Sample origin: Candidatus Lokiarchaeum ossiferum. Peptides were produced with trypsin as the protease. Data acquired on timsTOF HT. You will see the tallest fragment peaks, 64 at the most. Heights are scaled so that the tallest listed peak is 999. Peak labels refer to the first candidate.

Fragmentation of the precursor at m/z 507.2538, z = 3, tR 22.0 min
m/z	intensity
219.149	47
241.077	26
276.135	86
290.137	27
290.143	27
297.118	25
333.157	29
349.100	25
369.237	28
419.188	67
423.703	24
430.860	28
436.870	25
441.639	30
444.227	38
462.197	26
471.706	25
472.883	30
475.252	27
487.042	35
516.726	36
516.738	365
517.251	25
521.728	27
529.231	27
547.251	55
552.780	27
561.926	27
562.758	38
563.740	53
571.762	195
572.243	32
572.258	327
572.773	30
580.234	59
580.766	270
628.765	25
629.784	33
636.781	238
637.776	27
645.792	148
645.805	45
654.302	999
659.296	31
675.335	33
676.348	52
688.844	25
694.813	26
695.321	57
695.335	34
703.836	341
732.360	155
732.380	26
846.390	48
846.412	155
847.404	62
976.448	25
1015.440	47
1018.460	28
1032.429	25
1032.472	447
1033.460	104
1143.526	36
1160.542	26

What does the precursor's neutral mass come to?
It comes to 1518.740 Da, via (m/z − 1.00728) × 3.

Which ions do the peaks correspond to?
* 290.143 = y2+
* 419.188 = y3+
* 547.251 = y4+
* 675.335 = y5+
* 732.360 = y6+
* 846.412 = y7+
* 423.703 = y7++
* 1032.472 = y9+
* 516.738 = y9++
* 1160.542 = y10+
* 580.766 = y10++
* 654.302 = y11++
* 703.836 = y12++
* 529.231 = y4-H2O+
* 1015.440 = y9-NH3+
* 571.762 = y10-H2O++
* 572.258 = y10-NH3++
* 645.792 = y11-NH3++
* 695.321 = y12-NH3++
* 276.135 = internal-FQ
* 333.157 = internal-FQG
* 462.197 = internal-FQGE

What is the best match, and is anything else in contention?
IVFQGENGKQEDR (very strong, 99%)

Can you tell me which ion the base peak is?
The signal at m/z 654.302 is annotated y11++: the last 11 residues (FQGENGKQEDR), charge 2+.

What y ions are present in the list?
y2, y3, y4, y5, y6, y7, y9, y10, y11 and y12.

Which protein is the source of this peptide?
Thiol:disulfide interchange protein DsbD (NEF87_001335, A0ABY6HNR5), residues 87 to 99.

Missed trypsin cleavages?
1 left uncut: after K9.